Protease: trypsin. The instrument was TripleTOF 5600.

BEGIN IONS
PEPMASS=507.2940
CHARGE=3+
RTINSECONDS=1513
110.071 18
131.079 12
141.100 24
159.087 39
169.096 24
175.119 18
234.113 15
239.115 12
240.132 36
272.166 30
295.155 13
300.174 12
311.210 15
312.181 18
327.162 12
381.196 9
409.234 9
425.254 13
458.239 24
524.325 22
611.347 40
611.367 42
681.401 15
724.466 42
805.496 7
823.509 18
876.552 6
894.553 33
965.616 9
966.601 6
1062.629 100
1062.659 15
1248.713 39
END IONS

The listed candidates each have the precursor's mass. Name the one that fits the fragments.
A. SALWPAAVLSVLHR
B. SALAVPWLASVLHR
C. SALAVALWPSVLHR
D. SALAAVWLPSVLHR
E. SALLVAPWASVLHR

SALWPAAVLSVLHR, listed as A. Matches among the b and y ions: 14 for A, 8 for B, 8 for C, 8 for D and 8 for E.

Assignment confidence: 99%
Fragment matches:
110.071,immonium H
131.079,a2+
141.100,int. PA-CO
169.096,int. PA
175.119,y1+
240.132,int. PAA
272.166,b3+
295.155,y2-NH3+
300.174,int. LW
312.181,y2+
425.254,y3+
458.239,b4+
524.325,y4+
611.367,y5+
681.401,y12++
724.466,y6+
805.496,y7-H2O+
823.509,y7+
876.552,y8-H2O+
894.553,y8+
965.616,y9+
1062.629,y10+
1248.713,y11+